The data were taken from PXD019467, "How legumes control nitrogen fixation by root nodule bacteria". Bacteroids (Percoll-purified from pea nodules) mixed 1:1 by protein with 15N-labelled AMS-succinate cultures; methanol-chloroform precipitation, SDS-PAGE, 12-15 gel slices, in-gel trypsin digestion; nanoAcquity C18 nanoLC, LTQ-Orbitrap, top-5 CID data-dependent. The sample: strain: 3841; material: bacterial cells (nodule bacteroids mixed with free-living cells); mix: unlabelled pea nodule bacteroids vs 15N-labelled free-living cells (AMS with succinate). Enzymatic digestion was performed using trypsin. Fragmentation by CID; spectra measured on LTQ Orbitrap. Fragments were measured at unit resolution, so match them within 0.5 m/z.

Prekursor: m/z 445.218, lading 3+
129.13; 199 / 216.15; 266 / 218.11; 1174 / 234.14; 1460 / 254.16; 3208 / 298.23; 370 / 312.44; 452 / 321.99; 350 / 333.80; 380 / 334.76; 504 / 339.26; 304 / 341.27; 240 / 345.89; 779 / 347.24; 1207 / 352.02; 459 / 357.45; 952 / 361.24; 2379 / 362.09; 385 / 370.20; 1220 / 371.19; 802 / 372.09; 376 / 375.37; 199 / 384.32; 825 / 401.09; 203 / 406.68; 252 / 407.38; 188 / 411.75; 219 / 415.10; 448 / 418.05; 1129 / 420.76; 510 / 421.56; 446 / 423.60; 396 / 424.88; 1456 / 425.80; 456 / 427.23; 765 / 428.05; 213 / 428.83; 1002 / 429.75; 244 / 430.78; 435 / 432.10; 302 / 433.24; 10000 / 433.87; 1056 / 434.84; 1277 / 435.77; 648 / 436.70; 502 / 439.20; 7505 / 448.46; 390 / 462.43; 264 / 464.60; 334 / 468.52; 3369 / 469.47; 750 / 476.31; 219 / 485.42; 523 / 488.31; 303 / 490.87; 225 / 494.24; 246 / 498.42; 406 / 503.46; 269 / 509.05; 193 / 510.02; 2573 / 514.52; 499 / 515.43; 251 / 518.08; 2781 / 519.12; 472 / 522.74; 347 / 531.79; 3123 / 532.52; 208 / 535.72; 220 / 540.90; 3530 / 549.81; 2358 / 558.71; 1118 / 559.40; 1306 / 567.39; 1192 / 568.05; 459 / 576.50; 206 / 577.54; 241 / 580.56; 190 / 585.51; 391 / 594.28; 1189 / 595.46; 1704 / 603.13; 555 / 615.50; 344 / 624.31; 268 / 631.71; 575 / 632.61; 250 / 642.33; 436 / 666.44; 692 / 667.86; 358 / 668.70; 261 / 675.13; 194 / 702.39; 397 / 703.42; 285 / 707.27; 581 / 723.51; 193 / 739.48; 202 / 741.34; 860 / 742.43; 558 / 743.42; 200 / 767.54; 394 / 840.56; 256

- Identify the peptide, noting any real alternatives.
  RPSPETAM[Oxidation]TEAK
Posterior probability: 99%

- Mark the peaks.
  y2 +AK (218.11); y3 +E (347.24); y5 +M[Oxidation]T (595.46); y6 +A (666.44); y7 +T (767.54); y7²⁺ (384.32); y10²⁺ +SPE (540.90); b2 +RP (254.16); b3 +S (341.27); b5 +PE (567.39); b7 +TA (739.48); b7²⁺ (370.20); b10²⁺ +M[Oxidation]TE (558.71); b11²⁺ +A (594.28); y10-H2O²⁺ (531.79); b7-H2O²⁺ (361.24); b8-H2O²⁺ (434.84); b10-H2O²⁺ (549.81); precursor-H2O³⁺ (439.20)

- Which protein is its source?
  Probable branched-chain-amino-acid aminotransferase (ilvE, Q1MJN7), residues 146 to 157.

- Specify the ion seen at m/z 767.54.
  The peak at m/z 767.54 comes from y7, that is, the last 7 residues (TAMTEAK), charge 1+.